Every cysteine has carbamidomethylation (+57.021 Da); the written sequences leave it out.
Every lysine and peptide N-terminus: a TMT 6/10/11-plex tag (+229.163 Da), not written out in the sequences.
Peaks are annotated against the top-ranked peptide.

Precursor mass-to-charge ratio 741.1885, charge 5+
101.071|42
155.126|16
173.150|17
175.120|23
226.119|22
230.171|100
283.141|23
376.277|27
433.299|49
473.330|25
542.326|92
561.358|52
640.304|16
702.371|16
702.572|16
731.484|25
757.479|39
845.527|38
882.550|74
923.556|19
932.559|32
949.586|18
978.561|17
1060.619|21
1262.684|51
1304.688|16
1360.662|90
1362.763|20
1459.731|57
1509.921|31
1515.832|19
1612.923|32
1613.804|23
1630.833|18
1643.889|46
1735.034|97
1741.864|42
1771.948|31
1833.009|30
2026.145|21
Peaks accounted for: Imm-Q (101.071); int. QP (226.119); tag ion (230.171); int. PGQ (283.141); y1 (376.277); y2 (433.299); b3-H3PO4 (542.326); y3 (561.358); b3 (640.304); y5 (757.479); y7-H3PO4 (923.556); b10-H3PO4 (1262.684); b10 (1360.662); b11 (1459.731); y11-H3PO4 (1509.921); b13-H3PO4 (1515.832); b13 (1613.804); b14-H3PO4 (1643.889); y13-H3PO4 (1735.034); b14 (1741.864); b15-H3PO4 (1771.948); y13 (1833.009)
Proposed sequence: RSS(ph)PSARPPDVPGQQPQAAKSPS(ph)PVQGK
Estimated confidence: 65%
Other candidates: RS(ph)SPSARPPDVPGQQPQAAKSPS(ph)PVQGK (prob. 20%); another sequence or form (prob. 15%)

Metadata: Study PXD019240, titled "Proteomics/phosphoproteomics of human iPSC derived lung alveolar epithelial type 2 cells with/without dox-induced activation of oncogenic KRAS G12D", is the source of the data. The sample comes from Homo sapiens. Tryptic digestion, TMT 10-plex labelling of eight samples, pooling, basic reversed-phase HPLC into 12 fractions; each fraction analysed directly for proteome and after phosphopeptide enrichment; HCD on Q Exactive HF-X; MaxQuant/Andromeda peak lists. Peptides were produced with trypsin as the protease. Acquired on Q Exactive HF-X. These are deconvoluted peaks, so an ion of higher charge, the precursor included, can appear at its 1+ m/z.